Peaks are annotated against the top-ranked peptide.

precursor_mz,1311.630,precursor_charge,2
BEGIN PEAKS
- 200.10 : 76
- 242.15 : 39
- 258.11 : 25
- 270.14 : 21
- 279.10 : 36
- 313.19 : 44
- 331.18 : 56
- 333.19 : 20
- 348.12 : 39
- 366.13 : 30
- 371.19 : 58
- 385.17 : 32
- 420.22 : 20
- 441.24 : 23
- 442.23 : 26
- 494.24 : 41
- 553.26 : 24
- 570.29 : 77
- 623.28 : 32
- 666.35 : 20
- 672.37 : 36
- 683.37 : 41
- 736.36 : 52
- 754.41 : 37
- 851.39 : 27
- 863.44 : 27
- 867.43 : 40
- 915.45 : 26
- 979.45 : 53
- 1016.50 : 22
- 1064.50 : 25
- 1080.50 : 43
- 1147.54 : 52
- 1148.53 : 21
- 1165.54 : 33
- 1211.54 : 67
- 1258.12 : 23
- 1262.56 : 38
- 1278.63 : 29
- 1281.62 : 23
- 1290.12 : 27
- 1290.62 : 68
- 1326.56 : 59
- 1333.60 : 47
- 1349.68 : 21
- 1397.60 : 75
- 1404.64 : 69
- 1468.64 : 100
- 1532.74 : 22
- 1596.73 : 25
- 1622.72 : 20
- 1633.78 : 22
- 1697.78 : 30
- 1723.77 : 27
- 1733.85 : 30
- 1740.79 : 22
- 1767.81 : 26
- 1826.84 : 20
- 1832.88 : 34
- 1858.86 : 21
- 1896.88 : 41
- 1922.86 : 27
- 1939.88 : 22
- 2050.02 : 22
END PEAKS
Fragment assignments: 494.24 -> y4, 623.28 -> y5, 736.36 -> y6, 851.39 -> y7, 979.45 -> y9, 1080.50 -> y10, 1211.54 -> y11, 1326.56 -> y12, 1397.60 -> y13, 1468.64 -> y14, 1740.79 -> y16, 1939.88 -> y18, 200.10 -> b2, 313.19 -> b3, 441.24 -> b4, 570.29 -> b5, 683.37 -> b6, 754.41 -> b7, 672.37 -> y6-CH4SO, 915.45 -> y9-CH4SO, 1016.50 -> y10-CH4SO, 1147.54 -> y11-CH4SO, 1262.56 -> y12-CH4SO, 1333.60 -> y13-CH4SO, 1404.64 -> y14-CH4SO, 1622.72 -> y15-NH3, 1723.77 -> y16-NH3, 1922.86 -> y18-NH3, 553.26 -> b5-NH3, 666.35 -> b6-NH3, 1165.54 -> b22-NH3^2, 242.15 -> int(QL), 258.11 -> int(QE), 371.19 -> int(LQE), 442.23 -> int(QEIA)
Peptide: AQLQEIAQTK(+43.01)AADMTGADIEAM(+15.99)TR
Assignment confidence: 90%
Chemical formula: C106H180N32O41S2
Share of listed intensity explained: 63%
Bonds covered: 17 of 23
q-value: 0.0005

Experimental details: The digest was prepared with trypsin. Precursors were fragmented using HCD; instrument: Q Exactive HF.